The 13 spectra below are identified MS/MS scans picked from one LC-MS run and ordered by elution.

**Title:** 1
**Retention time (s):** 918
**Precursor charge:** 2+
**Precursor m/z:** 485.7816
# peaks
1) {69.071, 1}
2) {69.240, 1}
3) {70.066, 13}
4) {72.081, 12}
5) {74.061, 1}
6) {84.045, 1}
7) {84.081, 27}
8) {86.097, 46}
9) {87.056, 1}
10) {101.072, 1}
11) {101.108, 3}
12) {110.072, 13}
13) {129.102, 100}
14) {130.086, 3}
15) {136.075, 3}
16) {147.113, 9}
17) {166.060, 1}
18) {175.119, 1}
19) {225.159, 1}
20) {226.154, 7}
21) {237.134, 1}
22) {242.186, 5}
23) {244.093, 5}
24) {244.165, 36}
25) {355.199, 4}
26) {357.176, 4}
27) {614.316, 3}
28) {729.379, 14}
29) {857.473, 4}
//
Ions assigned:
m/z 70.066: imm(P)
m/z 84.045: imm(E-H2O)
m/z 84.081: imm(K-NH3)
m/z 86.097: imm(L/I)
m/z 87.056: imm(N)
m/z 101.108: imm(K)
m/z 129.102: y1-H2O
m/z 130.086: y1-NH3
m/z 147.113: y1
m/z 225.159: b2-NH3
m/z 226.154: y2-H2O
m/z 242.186: b2
m/z 244.093: int. NE
m/z 244.165: y2
m/z 355.199: y3-H2O
m/z 357.176: int. NEL
m/z 729.379: y6
m/z 857.473: y7
Call: IKNELEPK - confident, 99%
Error: -0.9 ppm; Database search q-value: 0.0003; Taxon: Escherichia coli

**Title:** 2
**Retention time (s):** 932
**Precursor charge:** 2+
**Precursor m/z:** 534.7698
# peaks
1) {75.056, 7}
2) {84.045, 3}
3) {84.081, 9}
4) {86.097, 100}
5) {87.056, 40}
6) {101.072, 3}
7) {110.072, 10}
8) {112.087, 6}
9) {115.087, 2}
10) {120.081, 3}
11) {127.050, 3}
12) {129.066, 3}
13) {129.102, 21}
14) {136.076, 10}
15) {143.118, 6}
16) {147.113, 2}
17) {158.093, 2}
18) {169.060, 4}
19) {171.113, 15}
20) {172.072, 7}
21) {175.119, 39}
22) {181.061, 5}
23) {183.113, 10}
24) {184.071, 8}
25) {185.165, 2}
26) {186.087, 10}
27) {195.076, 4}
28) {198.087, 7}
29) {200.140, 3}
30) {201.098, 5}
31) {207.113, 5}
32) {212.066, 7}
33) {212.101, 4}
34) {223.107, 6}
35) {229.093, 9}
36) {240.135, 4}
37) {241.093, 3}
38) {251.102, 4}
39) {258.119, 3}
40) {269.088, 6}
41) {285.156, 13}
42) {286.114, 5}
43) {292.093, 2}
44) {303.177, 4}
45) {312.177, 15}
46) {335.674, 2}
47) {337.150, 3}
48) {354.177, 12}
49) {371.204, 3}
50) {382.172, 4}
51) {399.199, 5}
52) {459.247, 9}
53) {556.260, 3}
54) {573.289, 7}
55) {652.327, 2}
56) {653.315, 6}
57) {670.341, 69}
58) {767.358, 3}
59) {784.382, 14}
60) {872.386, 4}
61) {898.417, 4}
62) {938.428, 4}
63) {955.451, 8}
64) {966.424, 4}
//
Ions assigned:
m/z 86.097: imm(L/I)
m/z 87.056: imm(N)
m/z 110.072: imm(H)
m/z 112.087: imm(R-NH3)
m/z 120.081: imm(F)
m/z 143.118: a2
m/z 158.093: y1-NH3
m/z 171.113: b2
m/z 172.072: int. GN
m/z 175.119: y1
m/z 201.098: int. NN-CO
m/z 212.101: int. NP
m/z 229.093: int. NN
m/z 285.156: b3
m/z 286.114: int. GNN
m/z 312.177: y2
m/z 335.674: y5^2
m/z 371.204: a4
m/z 382.172: b4-NH3
m/z 399.199: b4
m/z 459.247: y3
m/z 556.260: y4-NH3
m/z 573.289: y4
m/z 653.315: y5-NH3
m/z 670.341: y5
m/z 767.358: y6-NH3
m/z 784.382: y6
m/z 938.428: y8-NH3
m/z 955.451: y8
Call: LGNNPNFHR - confident, 99%
Error: -1.0 ppm; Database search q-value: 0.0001; Taxon: Escherichia coli

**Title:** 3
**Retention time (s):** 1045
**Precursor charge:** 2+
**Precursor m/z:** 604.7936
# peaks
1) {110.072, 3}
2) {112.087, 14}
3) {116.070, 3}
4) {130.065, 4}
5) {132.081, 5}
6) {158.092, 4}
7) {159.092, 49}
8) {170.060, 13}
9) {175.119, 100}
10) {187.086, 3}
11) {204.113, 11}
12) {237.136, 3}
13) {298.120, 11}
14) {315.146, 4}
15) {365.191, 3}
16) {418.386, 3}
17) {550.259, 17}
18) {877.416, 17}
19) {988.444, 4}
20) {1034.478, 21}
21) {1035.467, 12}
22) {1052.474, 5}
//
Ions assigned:
m/z 112.087: imm(R-NH3)
m/z 158.092: y1-NH3
m/z 159.092: imm(W)
m/z 175.119: y1
m/z 298.120: b2-NH3
m/z 315.146: b2
m/z 550.259: y4
m/z 877.416: y7-NH3
m/z 1034.478: b8
Call: WQSTRPYDR - fairly confident, 90%
Error: -0.6 ppm; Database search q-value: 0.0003; Taxon: Escherichia coli

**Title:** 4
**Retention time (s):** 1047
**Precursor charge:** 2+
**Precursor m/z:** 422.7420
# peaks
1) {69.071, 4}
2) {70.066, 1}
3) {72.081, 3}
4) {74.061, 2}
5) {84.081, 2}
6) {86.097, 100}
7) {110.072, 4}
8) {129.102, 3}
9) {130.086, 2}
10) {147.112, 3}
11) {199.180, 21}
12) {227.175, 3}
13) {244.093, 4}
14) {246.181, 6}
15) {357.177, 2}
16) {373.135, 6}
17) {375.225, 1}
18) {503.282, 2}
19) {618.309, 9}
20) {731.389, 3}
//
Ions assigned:
m/z 72.081: imm(V)
m/z 84.081: imm(K-NH3)
m/z 86.097: imm(L/I)
m/z 129.102: y1-H2O
m/z 130.086: y1-NH3
m/z 147.112: y1
m/z 199.180: a2
m/z 227.175: b2
m/z 244.093: int. DQ
m/z 246.181: y2
m/z 357.177: int. IDQ
m/z 373.135: int. DQE
m/z 375.225: y3
m/z 503.282: y4
m/z 618.309: y5
m/z 731.389: y6
Call: IIDQEVK - confident, 99%
Error: -0.9 ppm; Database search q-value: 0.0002; Taxon: Escherichia coli

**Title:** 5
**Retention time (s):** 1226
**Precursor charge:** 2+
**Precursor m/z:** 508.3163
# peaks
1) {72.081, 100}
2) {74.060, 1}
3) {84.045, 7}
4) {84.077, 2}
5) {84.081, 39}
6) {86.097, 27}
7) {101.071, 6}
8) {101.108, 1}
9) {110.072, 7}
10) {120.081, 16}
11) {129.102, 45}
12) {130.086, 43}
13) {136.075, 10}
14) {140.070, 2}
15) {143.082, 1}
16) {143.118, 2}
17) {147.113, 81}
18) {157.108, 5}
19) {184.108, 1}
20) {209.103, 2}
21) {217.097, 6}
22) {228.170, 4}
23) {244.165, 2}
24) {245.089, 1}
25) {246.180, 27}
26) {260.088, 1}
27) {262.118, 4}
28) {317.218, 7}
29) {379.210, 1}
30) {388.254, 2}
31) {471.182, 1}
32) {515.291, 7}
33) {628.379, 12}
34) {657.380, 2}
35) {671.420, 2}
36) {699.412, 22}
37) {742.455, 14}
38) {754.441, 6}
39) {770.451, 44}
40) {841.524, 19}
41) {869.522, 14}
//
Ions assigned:
m/z 72.081: imm(V)
m/z 74.060: imm(T)
m/z 84.081: imm(K-NH3)
m/z 86.097: imm(L/I)
m/z 101.108: imm(K)
m/z 129.102: y1-H2O
m/z 130.086: y1-NH3
m/z 143.082: int. AA
m/z 147.113: y1
m/z 228.170: y2-H2O
m/z 246.180: y2
m/z 317.218: y3
m/z 388.254: y4
m/z 515.291: b5
m/z 628.379: b6
m/z 671.420: a7
m/z 699.412: b7
m/z 742.455: a8
m/z 770.451: b8
m/z 841.524: y9-H2O
m/z 869.522: b9
Call: RTGTVLAAVK - confident, 99%
Error: -0.5 ppm; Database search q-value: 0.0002; Taxon: Escherichia coli

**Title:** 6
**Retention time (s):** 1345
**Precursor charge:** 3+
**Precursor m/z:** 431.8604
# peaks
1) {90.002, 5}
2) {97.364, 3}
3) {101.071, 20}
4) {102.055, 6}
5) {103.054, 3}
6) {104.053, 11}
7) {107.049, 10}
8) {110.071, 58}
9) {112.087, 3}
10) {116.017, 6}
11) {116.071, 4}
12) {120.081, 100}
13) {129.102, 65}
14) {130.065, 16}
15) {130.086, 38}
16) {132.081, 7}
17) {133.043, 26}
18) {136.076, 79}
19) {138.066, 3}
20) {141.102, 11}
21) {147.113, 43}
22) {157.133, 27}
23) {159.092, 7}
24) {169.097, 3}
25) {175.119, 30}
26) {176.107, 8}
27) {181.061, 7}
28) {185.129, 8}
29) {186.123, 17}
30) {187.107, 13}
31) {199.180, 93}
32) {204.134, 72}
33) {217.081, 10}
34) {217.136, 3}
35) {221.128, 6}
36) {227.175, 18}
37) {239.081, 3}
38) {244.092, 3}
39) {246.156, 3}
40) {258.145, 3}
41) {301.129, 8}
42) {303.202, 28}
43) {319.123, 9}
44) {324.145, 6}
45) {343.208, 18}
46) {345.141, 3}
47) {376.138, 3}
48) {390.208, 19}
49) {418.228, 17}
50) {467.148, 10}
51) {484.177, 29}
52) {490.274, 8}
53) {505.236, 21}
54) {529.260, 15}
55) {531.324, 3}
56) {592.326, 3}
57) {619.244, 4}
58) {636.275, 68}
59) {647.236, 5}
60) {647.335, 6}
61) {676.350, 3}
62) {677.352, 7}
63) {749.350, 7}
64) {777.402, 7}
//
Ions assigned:
m/z 101.071: imm(Q)
m/z 110.071: imm(H)
m/z 129.102: y1-H2O
m/z 130.086: y1-NH3
m/z 133.043: a1
m/z 136.076: imm(Y)
m/z 147.113: y1
m/z 159.092: imm(W)
m/z 186.123: y2-H2O
m/z 187.107: y2-NH3
m/z 204.134: y2
m/z 303.202: y3
m/z 319.123: a2
m/z 345.141: int. TQD
m/z 418.228: y4
m/z 484.177: b3
m/z 529.260: y5-NH3
m/z 619.244: a4
m/z 647.236: b4
m/z 647.335: y6
Call: C[+57.0215]WHYTQDVGK - confident, 99%
Error: -1.1 ppm; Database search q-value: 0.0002; Taxon: Escherichia coli

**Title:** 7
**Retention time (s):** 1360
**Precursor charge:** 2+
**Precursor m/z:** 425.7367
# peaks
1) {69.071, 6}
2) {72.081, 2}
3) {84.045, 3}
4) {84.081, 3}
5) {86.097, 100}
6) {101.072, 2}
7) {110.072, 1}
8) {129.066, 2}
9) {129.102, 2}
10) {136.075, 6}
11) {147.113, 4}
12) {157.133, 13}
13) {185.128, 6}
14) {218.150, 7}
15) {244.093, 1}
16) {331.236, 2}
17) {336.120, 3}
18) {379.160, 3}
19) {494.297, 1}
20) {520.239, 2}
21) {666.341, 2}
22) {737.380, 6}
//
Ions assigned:
m/z 84.081: imm(K-NH3)
m/z 86.097: imm(L/I)
m/z 101.072: int. AG-CO
m/z 129.066: int. AG
m/z 129.102: y1-H2O
m/z 136.075: imm(Y)
m/z 147.113: y1
m/z 157.133: a2
m/z 185.128: b2
m/z 218.150: y2
m/z 244.093: int. AGD
m/z 331.236: y3
m/z 336.120: int. GDY
m/z 494.297: y4
m/z 520.239: b5
m/z 666.341: y6
m/z 737.380: y7
Call: IAGDYIAK - confident, 99%
Error: -0.9 ppm; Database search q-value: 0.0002; Taxon: Escherichia coli

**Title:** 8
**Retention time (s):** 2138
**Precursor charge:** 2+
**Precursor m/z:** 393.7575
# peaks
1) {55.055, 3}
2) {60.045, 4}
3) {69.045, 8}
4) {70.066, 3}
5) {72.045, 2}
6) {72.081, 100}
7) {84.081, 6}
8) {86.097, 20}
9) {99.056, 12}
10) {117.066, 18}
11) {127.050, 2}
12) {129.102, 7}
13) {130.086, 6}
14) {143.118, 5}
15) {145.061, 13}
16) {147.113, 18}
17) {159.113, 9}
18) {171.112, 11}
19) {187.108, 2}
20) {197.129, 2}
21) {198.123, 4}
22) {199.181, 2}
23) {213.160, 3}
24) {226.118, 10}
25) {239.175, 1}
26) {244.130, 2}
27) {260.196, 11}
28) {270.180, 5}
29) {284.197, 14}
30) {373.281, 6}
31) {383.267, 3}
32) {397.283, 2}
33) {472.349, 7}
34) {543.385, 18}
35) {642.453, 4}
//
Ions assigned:
m/z 60.045: imm(S)
m/z 72.081: imm(V)
m/z 84.081: imm(K-NH3)
m/z 86.097: imm(L/I)
m/z 117.066: a2
m/z 127.050: b2-H2O
m/z 129.102: y1-H2O
m/z 130.086: y1-NH3
m/z 143.118: int. VA-CO
m/z 145.061: b2
m/z 147.113: y1
m/z 159.113: int. SV-CO
m/z 171.112: int. VA
m/z 187.108: int. SV
m/z 213.160: int. VL
m/z 226.118: b3-H2O
m/z 244.130: b3
m/z 260.196: y2
m/z 270.180: int. VAV
m/z 284.197: int. AVL
m/z 373.281: y3
m/z 383.267: int. VAVL
m/z 397.283: int. AVLI
m/z 472.349: y4
m/z 543.385: y5
m/z 642.453: y6
Call: GSVAVLIK - confident, 99%
Error: -0.8 ppm; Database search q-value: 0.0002; Taxon: Escherichia coli

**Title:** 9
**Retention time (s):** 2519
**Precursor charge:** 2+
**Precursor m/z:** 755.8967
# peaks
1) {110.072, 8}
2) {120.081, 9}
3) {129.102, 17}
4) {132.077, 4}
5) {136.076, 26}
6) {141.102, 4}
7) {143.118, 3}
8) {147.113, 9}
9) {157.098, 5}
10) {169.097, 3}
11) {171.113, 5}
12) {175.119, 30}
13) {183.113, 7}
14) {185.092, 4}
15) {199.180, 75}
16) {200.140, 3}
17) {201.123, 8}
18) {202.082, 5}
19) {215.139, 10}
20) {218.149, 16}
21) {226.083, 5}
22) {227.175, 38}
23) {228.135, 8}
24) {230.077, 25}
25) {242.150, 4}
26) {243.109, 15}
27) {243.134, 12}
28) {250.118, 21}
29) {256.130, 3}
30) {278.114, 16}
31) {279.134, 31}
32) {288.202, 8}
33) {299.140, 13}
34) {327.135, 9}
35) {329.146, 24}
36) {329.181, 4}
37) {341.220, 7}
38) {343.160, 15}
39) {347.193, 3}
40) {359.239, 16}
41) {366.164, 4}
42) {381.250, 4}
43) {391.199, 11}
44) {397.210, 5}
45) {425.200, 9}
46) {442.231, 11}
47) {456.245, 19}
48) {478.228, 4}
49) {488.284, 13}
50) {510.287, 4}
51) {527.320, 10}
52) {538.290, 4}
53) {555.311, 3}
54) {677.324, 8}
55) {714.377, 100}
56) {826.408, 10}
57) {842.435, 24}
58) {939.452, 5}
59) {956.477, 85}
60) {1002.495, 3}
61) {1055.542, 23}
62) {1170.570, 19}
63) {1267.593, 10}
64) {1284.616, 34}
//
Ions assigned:
m/z 175.119: y1
m/z 199.180: a2
m/z 200.140: int. LN-CO
m/z 202.082: int. ND-CO
m/z 227.175: b2
m/z 228.135: int. LN
m/z 230.077: int. ND
m/z 243.109: int. NQ
m/z 288.202: y2
m/z 329.146: int. NDV
m/z 341.220: b3
m/z 343.160: int. LND
m/z 359.239: y3
m/z 442.231: int. LNDV
m/z 456.245: b4
m/z 488.284: y4
m/z 527.320: a5
m/z 538.290: b5-NH3
m/z 555.311: b5
m/z 714.377: y6
m/z 842.435: y7
m/z 939.452: y8-NH3
m/z 956.477: y8
m/z 1055.542: y9
m/z 1170.570: y10
m/z 1267.593: y11-NH3
m/z 1284.616: y11
Call: LLNDVNQPEEALR - confident, 99%
Error: +0.1 ppm; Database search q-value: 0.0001; Taxon: Escherichia coli

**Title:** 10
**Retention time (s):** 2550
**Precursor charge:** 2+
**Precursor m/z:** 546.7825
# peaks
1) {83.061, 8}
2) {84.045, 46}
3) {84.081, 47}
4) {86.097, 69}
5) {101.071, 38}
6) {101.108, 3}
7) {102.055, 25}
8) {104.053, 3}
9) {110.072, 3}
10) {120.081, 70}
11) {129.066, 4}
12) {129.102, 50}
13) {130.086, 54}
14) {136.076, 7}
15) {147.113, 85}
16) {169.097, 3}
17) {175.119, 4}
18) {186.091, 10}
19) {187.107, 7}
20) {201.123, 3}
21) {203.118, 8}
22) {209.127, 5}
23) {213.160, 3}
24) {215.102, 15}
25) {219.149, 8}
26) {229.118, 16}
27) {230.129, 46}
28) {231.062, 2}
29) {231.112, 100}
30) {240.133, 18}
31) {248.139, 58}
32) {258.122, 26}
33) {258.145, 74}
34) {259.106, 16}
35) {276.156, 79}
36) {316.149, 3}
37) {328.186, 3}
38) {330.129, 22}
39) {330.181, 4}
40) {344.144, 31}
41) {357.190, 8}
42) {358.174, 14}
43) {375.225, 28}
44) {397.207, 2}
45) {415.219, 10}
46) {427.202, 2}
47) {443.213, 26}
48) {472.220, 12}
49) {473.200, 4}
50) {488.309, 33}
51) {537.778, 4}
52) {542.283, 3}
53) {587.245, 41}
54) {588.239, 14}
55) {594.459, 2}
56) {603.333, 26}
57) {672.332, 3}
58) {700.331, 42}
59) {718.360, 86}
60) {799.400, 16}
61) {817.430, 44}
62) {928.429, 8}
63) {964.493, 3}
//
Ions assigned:
m/z 84.045: imm(E-H2O)
m/z 84.081: imm(K-NH3)
m/z 86.097: imm(L/I)
m/z 101.071: a1
m/z 101.108: imm(K)
m/z 102.055: imm(E)
m/z 120.081: imm(F)
m/z 129.102: y1-H2O
m/z 130.086: y1-NH3
m/z 147.113: y1
m/z 187.107: int. VD-CO
m/z 201.123: int. DL-CO
m/z 213.160: int. LV
m/z 215.102: int. VD
m/z 229.118: int. DL
m/z 231.062: int. DD
m/z 248.139: a2
m/z 258.122: b2-H2O
m/z 258.145: y2-H2O
m/z 259.106: b2-NH3
m/z 276.156: y2
m/z 328.186: int. DLV
m/z 330.129: int. VDD
m/z 344.144: int. DDL
m/z 357.190: b3-H2O
m/z 358.174: b3-NH3
m/z 375.225: y3
m/z 443.213: int. VDDL
m/z 472.220: b4-H2O
m/z 473.200: b4-NH3
m/z 488.309: y4
m/z 537.778: parent-H2O^2
m/z 587.245: b5-H2O
m/z 603.333: y5
m/z 700.331: b6-H2O
m/z 718.360: y6
m/z 799.400: b7-H2O
m/z 817.430: y7
m/z 928.429: b8-H2O
m/z 964.493: y8
Call: QFVDDLVEK - confident, 99%
Error: +0.5 ppm; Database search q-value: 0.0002; Taxon: Escherichia coli

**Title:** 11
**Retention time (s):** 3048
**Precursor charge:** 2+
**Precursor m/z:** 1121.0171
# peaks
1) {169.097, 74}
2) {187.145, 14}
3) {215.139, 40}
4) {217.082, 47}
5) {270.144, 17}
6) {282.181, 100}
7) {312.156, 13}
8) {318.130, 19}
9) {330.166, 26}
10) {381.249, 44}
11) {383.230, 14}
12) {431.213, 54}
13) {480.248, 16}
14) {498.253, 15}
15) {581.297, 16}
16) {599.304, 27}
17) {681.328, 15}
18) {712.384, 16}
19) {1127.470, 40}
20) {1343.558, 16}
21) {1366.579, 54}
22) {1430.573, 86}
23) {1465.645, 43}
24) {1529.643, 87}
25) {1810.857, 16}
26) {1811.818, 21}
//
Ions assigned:
m/z 169.097: int. PA
m/z 187.145: a2
m/z 215.139: b2
m/z 217.082: int. TD
m/z 270.144: int. TPA
m/z 282.181: int. PAI
m/z 312.156: b3-H2O
m/z 318.130: int. TDT
m/z 330.166: b3
m/z 381.249: int. PAIV
m/z 383.230: int. TPAI
m/z 431.213: b4
m/z 581.297: b6-H2O
m/z 599.304: b6
m/z 681.328: y6
m/z 712.384: b7
m/z 1127.470: y10
m/z 1343.558: y12
m/z 1366.579: y13-CH4SO
m/z 1430.573: y13
m/z 1465.645: y14-CH4SO
m/z 1529.643: y14
Call: LTDTPAIVSTDADEMSTQM[+15.9949]AK - fairly confident, 85%; or LTDTPAIVSTDADEM[+15.9949]STQMAK - doubtful, 5%
Error: +0.4 ppm; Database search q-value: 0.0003; Taxon: Escherichia coli

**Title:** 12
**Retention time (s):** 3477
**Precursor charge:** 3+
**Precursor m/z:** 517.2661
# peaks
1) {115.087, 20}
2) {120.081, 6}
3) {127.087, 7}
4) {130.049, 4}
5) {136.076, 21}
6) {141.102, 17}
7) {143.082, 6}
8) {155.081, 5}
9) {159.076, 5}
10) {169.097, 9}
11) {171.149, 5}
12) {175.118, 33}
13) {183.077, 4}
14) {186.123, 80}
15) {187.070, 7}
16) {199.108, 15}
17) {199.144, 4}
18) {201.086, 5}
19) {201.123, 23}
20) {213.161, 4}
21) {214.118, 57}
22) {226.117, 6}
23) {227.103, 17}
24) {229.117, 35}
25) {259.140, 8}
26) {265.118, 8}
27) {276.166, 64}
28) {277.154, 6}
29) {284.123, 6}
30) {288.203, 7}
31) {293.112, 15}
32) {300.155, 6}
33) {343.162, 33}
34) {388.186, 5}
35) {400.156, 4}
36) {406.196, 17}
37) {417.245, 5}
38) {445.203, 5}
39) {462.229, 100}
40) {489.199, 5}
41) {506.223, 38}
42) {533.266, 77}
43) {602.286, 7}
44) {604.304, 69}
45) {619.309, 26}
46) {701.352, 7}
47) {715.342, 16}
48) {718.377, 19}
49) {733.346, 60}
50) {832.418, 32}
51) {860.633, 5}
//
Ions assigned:
m/z 115.087: int. AA-CO
m/z 136.076: imm(Y)
m/z 143.082: int. AA
m/z 159.076: int. GE-CO
m/z 171.149: int. VV-CO
m/z 175.118: y1
m/z 183.077: int. EA-H2O
m/z 186.123: a2
m/z 187.070: int. GE
m/z 199.144: int. VV
m/z 201.086: int. EA
m/z 201.123: int. VE-CO
m/z 213.161: int. LV
m/z 214.118: b2
m/z 229.117: int. VE
m/z 259.140: y2-NH3
m/z 265.118: int. EY-CO
m/z 276.166: y2
m/z 277.154: int. YL
m/z 293.112: int. EY
m/z 300.155: int. VEA
m/z 343.162: b3
m/z 388.186: y3-NH3
m/z 406.196: int. EYL
m/z 445.203: y4-NH3
m/z 462.229: y4
m/z 489.199: b4-NH3
m/z 506.223: b4
m/z 533.266: y5
m/z 602.286: b5-NH3
m/z 604.304: y6
m/z 619.309: b5
m/z 701.352: b6-NH3
m/z 715.342: y7-H2O
m/z 718.377: b6
m/z 733.346: y7
m/z 832.418: y8
Call: NVEYLVVEAAGETR - confident, 99%
Error: -1.2 ppm; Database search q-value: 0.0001; Taxon: Escherichia coli

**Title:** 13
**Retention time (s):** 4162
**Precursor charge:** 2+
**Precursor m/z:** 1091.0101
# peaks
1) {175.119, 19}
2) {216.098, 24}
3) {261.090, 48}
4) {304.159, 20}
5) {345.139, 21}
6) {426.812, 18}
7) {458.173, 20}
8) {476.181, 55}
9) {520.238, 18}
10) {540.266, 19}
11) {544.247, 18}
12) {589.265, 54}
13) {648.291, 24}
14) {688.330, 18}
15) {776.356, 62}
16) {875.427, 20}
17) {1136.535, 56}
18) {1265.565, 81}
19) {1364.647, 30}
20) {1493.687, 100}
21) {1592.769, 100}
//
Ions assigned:
m/z 175.119: y1
m/z 216.098: int. TN
m/z 261.090: b2
m/z 304.159: y2
m/z 345.139: int. ETN
m/z 458.173: b4-H2O
m/z 476.181: b4
m/z 520.238: y4
m/z 589.265: b5
m/z 648.291: y5
m/z 688.330: b6
m/z 776.356: y6
m/z 875.427: y7
m/z 1136.535: y9
m/z 1265.565: y10
m/z 1364.647: y11
m/z 1493.687: y12
m/z 1592.769: y13
Call: METNIVEVENFVQQSEER - confident, 99%
Error: +0.0 ppm; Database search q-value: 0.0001; Taxon: Escherichia coli

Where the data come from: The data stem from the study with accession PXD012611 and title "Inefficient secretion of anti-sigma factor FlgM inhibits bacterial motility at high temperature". The material is from Escherichia coli. Sample details: run type: fraction series; material: cells; pool: peptides of all growth temperatures (37°C and 42°C); extract: high pH reversed-phase peptide fraction. Cleavage enzyme: trypsin. Instrument | Q Exactive.